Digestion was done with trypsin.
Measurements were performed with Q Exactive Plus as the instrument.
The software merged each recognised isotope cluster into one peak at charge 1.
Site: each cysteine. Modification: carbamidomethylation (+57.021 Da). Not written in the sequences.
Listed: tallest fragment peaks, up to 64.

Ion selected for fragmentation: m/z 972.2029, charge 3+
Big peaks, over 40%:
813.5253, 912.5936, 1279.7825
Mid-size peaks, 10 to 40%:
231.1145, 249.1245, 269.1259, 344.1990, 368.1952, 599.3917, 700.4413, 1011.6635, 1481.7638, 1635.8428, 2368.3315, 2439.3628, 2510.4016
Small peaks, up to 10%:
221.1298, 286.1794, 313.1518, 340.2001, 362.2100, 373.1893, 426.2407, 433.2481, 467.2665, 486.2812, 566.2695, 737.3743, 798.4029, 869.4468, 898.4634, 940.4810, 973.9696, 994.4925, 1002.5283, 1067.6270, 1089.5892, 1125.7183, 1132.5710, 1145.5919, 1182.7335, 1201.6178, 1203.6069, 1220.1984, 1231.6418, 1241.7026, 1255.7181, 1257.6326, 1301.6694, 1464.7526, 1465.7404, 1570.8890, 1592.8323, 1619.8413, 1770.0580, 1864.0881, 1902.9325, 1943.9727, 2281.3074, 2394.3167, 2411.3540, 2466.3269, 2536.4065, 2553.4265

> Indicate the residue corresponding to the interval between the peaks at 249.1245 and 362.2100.
Taking the difference yields 113.0855, in agreement with leucine or isoleucine (L/I), residue mass 113.0841.

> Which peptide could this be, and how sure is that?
{"FTIAASFGNVHGVYK(carb)PGNVVLTPTILR": 0.90}

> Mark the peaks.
{"a2": 221.1298, "b2-H2O": 231.1145, "b2": 249.1245, "internal-PGN": 269.1259, "internal-TIA": 286.1794, "b3-H2O": 344.1990, "b3": 362.2100, "internal-PGNV": 368.1952, "b4": 433.2481, "internal-PGNVV": 467.2665, "b5-H2O": 486.2812, "y5": 599.3917, "y6": 700.4413, "y7": 813.5253, "y8": 912.5936, "y9": 1011.6635, "y10": 1125.7183, "b11": 1145.5919, "y11": 1182.7335, "y23++": 1241.7026, "y12": 1279.7825, "b13": 1301.6694, "b14": 1464.7526, "b15": 1635.8428, "y16": 1770.0580, "y22-NH3": 2394.3167, "y22": 2411.3540, "y24-NH3": 2536.4065, "y24": 2553.4265}